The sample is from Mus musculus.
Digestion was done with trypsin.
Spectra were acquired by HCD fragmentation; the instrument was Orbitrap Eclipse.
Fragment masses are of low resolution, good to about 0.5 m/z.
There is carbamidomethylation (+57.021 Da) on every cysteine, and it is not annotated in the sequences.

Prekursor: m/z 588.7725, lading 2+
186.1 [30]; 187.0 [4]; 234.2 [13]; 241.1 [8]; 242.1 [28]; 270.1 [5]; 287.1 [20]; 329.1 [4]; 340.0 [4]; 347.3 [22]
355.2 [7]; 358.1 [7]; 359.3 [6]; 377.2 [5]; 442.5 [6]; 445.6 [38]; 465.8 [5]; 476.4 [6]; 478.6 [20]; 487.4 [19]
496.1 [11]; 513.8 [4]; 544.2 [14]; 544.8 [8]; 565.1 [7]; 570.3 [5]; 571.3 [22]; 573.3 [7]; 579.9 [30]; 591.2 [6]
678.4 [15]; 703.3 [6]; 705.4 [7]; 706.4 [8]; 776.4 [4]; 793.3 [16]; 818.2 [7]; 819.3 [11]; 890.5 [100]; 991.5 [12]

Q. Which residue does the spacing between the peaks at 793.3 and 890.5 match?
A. A residue mass of 97.1, that of proline (P), matches the observed gap of 97.2.

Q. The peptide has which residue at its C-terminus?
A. Lysine, K.

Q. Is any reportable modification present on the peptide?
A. No, nothing to report.

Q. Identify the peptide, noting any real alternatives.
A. ANTPDSDVTEK (very high)

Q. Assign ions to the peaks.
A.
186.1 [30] b2; 187.0 [4] ?; 234.2 [13] ?; 241.1 [8] ?; 242.1 [28] ?; 270.1 [5] b3-NH3; 287.1 [20] b3; 329.1 [4] ?; 340.0 [4] ?; 347.3 [22] ?
355.2 [7] ?; 358.1 [7] ?; 359.3 [6] ?; 377.2 [5] y3; 442.5 [6] ?; 445.6 [38] y8^2; 465.8 [5] ?; 476.4 [6] y4; 478.6 [20] ?; 487.4 [19] y9-H2O^2
496.1 [11] ?; 513.8 [4] ?; 544.2 [14] ?; 544.8 [8] ?; 565.1 [7] ?; 570.3 [5] ?; 571.3 [22] ?; 573.3 [7] y5-H2O; 579.9 [30] parent-H2O^2; 591.2 [6] y5
678.4 [15] y6; 703.3 [6] ?; 705.4 [7] ?; 706.4 [8] ?; 776.4 [4] y7-NH3; 793.3 [16] y7; 818.2 [7] ?; 819.3 [11] ?; 890.5 [100] y8; 991.5 [12] y9

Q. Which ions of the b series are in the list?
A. b2 and b3.

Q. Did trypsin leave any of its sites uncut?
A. Zero.

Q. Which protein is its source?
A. SWI/SNF-related matrix-associated actin-dependent regulator of chromatin subfamily A containing DEAD/H box 1 (Smarcad1, Q04692), residues 52 to 62.